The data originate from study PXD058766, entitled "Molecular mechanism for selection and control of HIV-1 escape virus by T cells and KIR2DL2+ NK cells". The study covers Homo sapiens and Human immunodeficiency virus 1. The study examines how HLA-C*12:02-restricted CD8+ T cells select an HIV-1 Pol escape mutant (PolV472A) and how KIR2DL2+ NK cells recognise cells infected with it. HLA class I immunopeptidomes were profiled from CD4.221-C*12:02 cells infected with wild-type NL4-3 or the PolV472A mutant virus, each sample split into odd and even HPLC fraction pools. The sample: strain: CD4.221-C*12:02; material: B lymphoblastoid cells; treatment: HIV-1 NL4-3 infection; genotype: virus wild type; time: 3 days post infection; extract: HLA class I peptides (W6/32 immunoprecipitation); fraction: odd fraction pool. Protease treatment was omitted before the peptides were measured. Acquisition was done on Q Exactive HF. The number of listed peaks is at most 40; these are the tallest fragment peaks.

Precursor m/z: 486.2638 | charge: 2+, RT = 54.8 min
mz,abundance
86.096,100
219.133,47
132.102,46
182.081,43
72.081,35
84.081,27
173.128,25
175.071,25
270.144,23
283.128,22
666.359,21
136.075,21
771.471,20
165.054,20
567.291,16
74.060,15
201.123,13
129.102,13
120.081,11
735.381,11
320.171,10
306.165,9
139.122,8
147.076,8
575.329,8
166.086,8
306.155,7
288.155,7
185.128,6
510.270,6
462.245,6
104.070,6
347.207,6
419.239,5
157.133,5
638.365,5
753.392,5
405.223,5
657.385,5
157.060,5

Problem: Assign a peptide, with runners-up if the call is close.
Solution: KAFYGVSSL
Certainty: 0.99

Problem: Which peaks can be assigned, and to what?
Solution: y1 = 132.102, y2 = 219.133, y3 = 306.165, b3 = 347.207, b4 = 510.270, b5 = 567.291, b6 = 666.359, b7 = 753.392, y2-H2O = 201.123, y3-H2O = 288.155, b7-H2O = 735.381, a6 = 638.365, internal SS-CO = 147.076, internal SS-H2O = 157.060, internal SS = 175.071, V immonium = 72.081, K-NH3 immonium = 84.081, L/I immonium = 86.096, F immonium = 120.081, Y immonium = 136.075

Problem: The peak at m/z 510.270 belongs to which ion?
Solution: Identity of m/z 510.270: b4 - the first 4 residues (KAFY), charge 1+.

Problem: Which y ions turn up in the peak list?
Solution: y1, y2 and y3.